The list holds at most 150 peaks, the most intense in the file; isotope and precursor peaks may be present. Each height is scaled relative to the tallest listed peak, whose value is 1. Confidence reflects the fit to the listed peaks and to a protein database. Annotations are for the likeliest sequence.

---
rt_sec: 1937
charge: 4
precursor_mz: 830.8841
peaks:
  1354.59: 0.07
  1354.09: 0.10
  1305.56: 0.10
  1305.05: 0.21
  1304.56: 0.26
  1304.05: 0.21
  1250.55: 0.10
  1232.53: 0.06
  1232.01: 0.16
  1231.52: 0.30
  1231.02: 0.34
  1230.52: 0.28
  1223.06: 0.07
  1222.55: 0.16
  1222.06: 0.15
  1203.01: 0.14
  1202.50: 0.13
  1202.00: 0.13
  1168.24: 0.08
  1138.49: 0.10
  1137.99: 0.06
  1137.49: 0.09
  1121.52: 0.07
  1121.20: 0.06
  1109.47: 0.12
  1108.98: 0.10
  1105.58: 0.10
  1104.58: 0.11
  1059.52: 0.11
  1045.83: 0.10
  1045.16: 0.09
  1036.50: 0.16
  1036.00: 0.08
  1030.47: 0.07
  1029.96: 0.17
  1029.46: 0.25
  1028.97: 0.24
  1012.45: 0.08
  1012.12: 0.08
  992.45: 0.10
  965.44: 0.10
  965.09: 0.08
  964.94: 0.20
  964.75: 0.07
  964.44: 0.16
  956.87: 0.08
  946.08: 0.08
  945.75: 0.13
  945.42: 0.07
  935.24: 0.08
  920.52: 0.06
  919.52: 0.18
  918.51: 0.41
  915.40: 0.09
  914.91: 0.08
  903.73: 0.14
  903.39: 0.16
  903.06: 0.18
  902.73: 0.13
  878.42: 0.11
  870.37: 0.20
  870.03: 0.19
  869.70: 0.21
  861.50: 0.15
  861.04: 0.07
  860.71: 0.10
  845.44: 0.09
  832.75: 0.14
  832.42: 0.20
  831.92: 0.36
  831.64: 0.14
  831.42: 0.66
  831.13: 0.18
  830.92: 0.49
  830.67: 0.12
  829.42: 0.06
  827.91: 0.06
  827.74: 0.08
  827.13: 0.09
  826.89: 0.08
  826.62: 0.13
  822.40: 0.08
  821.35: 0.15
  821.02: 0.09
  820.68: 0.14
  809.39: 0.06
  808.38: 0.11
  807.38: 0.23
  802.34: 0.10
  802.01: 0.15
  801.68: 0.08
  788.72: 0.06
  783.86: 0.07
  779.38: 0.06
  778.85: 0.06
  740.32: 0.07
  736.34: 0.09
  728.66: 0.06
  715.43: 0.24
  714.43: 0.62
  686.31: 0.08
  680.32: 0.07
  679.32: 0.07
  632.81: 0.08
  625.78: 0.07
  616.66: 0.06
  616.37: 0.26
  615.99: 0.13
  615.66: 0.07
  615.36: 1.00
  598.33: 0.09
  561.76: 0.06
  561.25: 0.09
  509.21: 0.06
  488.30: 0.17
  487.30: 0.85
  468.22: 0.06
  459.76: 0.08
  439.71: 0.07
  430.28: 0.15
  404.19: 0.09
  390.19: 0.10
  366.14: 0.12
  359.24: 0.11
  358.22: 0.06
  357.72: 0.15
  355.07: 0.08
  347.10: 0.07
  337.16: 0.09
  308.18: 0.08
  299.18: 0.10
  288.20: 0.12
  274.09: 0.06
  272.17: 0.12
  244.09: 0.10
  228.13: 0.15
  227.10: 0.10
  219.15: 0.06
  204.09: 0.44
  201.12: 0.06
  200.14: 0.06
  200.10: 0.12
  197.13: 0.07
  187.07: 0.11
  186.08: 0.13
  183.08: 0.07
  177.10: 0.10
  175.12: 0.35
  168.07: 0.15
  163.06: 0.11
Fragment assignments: y1 +R (175.12), y2 +L (288.20), y3 +A (359.24), y4 +A (430.28), y5 +G (487.30), y6 +Q (615.36), y6^2 (308.18), y7 +V (714.43), y7^2 (357.72), y8 +F (861.50), y9 +G (918.51), y9^2 (459.76), y11 +GE (1104.58), y12^2 +C[+57.0215] (632.81), y15^2 +C[+57.0215]VE (826.89), y19^2 (1036.00), y23^2 (1222.06), b2 +AQ (200.10), b3 +H (337.16), b5 +GD (509.21), b7 +GL (679.32), b8 +G (736.34), b9 +A (807.38), b9^2 (404.19), b10 +A (878.42), b10^2 (439.71), b11^2 +G (468.22), b12 +G (992.45), b13^2 +E (561.25), b14 +E (1250.55), b14^2 (625.78), b19^2 (914.91), b20^2 +V (964.44), b21^2 +E (1028.97), b21^3 (686.31), b22^2 +C[+57.0215] (1108.98), b23^2 +G (1137.49), b24^2 +E (1202.00), b24^3 (801.68), b25^2 +G (1230.52), b25^3 (820.68), b26^2 +F (1304.05), b26^3 (869.70), b27^3 +V (902.73), b28^3 +Q (945.42), y6-NH3 (598.33), b2-NH3 (183.08), a9 (779.38), a14 (1222.55), precursor-NH3^4 (826.62), internal GE (187.07), internal VQ-CO (200.14), internal EP (227.10), internal VQ (228.13), internal GGE (244.09), internal EC[+57.0215]G (347.10), y7^2+i (358.22), y5+i (488.30), b13^2+i (561.76), y7+i (715.43), b24^3+i (802.01), b24^3+2i (802.34), b9+i (808.38), b9+2i (809.39), b25^3+i (821.02), b25^3+2i (821.35), b26^3+i (870.03), b26^3+2i (870.37), b27^3+i (903.06), b27^3+2i (903.39), b27^3+3i (903.73), b19^2+i (915.40), y9+i (919.52), y9+2i (920.52), b20^2+i (964.94), b20^2+2i (965.44), b21^2+i (1029.46), b21^2+2i (1029.96), b21^2+3i (1030.47), y19^2+i (1036.50), y11+i (1105.58), b22^2+i (1109.47), b23^2+i (1137.99), b23^2+2i (1138.49), b24^2+i (1202.50), b24^2+2i (1203.01), b25^2+i (1231.02), b25^2+2i (1231.52), b25^2+3i (1232.01), b26^2+i (1304.56), b26^2+2i (1305.05), b26^2+3i (1305.56)
Best match: AQHGDGLGAAGGEEPAHIC[+57.0215]VEC[+57.0215]GEGFVQGAALR
Conf.: confident
Mass error: -0.8 ppm; Cleavages seen: 26 of 32; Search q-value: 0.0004; Precursor neutral mass: 3319.507 Da; Stretches of unproven order: A1-Q2, G4-D5, G6-L7, P15-I18

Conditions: Digest: trypsin. Ions fragmented via HCD.